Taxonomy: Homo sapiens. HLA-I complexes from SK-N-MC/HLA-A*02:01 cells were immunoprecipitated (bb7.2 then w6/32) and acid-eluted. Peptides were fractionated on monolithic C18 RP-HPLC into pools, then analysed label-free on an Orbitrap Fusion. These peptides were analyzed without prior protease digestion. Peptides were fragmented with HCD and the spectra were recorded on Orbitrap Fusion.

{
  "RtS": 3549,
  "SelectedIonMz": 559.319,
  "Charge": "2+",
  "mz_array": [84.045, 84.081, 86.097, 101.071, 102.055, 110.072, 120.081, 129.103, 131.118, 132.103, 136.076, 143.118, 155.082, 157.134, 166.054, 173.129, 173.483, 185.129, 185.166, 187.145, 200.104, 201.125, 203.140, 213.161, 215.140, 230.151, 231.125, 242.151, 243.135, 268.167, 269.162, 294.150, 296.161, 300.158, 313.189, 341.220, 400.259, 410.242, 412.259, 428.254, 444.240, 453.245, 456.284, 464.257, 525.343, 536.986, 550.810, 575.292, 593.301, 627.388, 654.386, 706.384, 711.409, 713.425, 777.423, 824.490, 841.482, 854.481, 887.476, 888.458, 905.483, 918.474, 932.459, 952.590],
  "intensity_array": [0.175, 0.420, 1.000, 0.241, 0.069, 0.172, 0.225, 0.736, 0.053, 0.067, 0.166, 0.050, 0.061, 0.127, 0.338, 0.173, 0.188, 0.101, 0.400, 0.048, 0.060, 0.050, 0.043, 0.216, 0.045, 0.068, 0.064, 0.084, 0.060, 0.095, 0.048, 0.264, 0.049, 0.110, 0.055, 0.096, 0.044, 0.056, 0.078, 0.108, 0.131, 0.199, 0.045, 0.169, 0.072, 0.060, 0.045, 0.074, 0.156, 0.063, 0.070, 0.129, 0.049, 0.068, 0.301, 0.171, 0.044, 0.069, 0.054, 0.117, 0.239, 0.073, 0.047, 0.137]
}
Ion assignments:
- 166.05: y1+ +M(ox)
- 294.15: y2+ +K
- 464.26: y4+ +GL
- 593.30: y5+ +E
- 706.38: y6+ +L
- 777.42: y7+ +A
- 905.48: y8+ +Q
- 453.25: y8++
- 213.16: b2+ +VL
- 341.22: b3+ +Q
- 412.26: b4+ +A
- 525.34: b5+ +L
- 654.39: b6+ +E
- 711.41: b7+ +G
- 824.49: b8+ +L
- 952.59: b9+ +K
- 230.15: y2-CH4SO+
- 400.26: y4-CH4SO+
- 575.29: y5-H2O+
- 713.43: y7-CH4SO+
- 841.48: y8-CH4SO+
- 887.48: y8-H2O+
- 888.46: y8-NH3+
- 444.24: y8-H2O++
- 185.17: a2+
- 550.81: precursor-NH3++
- 157.13: int(AL-CO)
- 185.13: int(AL)
- 200.10: int(QA)
- 215.14: int(LE-CO)
- 242.15: int(LQ)
- 243.14: int(LE)
- 300.16: int(LEG)
- 313.19: int(LQA)
- 428.25: int(EGLK)
- 84.05: immonium E-H2O
- 84.08: immonium K-NH3
- 86.10: immonium L/I
- 101.07: immonium Q
- 102.06: immonium E
Plausible peptides:
#1 VLQALEGLKM(ox)	99%
Calculated mass: 1116.6213 Da | Matched intensity: 70% | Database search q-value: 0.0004 | Protein's organism: Homo sapiens | Neutral mass: 1116.623 Da | Stretches of unproven order: V1-L2